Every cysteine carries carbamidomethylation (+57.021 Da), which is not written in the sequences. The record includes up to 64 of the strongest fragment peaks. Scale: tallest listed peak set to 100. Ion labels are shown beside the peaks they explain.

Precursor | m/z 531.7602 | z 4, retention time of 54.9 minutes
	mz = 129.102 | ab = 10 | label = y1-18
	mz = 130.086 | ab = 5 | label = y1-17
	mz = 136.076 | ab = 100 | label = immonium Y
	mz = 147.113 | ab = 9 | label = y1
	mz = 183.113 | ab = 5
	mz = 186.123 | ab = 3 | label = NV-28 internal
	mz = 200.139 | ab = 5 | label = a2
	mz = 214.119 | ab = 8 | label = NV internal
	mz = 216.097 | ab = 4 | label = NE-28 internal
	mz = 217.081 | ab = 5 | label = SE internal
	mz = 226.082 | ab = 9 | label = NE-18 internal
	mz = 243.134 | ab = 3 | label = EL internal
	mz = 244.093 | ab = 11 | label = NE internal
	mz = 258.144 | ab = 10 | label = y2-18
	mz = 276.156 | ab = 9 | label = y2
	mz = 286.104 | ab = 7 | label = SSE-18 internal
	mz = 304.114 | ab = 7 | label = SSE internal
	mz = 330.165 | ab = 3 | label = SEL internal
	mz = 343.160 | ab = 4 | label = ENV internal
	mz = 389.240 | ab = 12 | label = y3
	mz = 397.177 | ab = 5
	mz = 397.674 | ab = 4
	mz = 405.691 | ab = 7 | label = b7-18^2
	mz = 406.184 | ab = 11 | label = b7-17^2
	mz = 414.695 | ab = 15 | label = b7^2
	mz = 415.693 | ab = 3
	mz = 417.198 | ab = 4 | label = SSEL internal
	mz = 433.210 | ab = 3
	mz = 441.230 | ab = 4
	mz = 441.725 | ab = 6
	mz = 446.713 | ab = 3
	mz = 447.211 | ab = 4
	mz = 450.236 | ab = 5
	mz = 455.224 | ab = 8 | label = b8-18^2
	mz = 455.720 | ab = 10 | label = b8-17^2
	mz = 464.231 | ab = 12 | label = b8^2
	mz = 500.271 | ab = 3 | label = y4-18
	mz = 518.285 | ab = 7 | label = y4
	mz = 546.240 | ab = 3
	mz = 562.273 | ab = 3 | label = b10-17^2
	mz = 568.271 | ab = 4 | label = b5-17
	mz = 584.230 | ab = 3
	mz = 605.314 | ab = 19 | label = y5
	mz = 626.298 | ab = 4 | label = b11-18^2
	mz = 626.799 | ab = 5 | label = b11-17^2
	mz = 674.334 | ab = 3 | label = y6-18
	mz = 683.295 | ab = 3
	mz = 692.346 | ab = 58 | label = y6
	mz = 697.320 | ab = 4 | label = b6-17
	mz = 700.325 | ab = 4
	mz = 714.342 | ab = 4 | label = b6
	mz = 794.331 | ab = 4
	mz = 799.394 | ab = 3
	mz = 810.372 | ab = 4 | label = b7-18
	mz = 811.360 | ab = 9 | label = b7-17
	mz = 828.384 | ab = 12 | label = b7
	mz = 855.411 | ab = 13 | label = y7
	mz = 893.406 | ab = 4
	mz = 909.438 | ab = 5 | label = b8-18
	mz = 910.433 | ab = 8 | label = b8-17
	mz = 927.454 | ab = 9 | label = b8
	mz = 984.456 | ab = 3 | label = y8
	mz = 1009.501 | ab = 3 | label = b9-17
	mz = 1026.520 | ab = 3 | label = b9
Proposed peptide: QVKDNENVVNEYSSELEK [99%]
Precursor mass error: +4.6 ppm
Share of listed intensity explained: 88%
Backbone bonds with an ion: 12 of 17
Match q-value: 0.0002

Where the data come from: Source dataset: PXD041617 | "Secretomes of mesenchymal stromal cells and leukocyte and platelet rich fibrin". The sample was obtained from Homo sapiens. The sample: material: L-PRF conditioned medium; extract: conditioned medium, 3 kDa ultrafiltration. For digestion, trypsin was used. The fragmentation method was HCD, and the measurements were made on LTQ Orbitrap Elite.